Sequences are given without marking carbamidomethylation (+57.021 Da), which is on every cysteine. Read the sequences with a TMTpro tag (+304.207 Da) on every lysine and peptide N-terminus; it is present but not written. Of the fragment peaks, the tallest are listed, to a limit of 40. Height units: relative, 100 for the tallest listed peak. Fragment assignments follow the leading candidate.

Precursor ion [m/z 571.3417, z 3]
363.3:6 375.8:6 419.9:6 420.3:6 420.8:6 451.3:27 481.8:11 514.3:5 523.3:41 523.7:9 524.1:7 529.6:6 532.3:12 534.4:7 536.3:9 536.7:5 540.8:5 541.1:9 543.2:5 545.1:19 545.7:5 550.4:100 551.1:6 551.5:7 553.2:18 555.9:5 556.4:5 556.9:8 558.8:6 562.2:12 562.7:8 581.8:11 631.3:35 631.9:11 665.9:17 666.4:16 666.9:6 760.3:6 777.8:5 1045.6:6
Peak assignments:
y2+ 550.4
b8-H2O++ 523.3
b10++ or y3-H2O+ 631.3
y1+ 451.3
b8++ or y2-H2O+ 532.3
b7++ 481.8
b9++ 581.8
b8-H2O+ 1045.6
y4++ 375.8
Best candidate: SLADDGVTVVK
Match confidence: 90%
Modified residues: only the fixed ones
Theoretical neutral mass: 1711.0013 Da
Error: +1.2 ppm
Share of listed intensity explained: 50%
Cleavages seen: 3 of 10
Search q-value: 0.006
Protein: UDP-galactose-lipid carrier transferase (KY5_6253c, A0A291QHT6)
Position in protein: 192-202
Neutral mass: 1711.003 Da
Order not shown by the fragments: S1-V7, T8-V9

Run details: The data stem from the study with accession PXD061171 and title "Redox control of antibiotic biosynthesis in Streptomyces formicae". Sampled organism(s): Streptomyces formicae. The sample: material: whole-cell biomass; medium: SFM agar; time: 5 days growth. Enzyme: trypsin. Mass spectrometer: Orbitrap Eclipse. Fragmentation method: CID. Fragment m/z values are accurate only to about 0.5.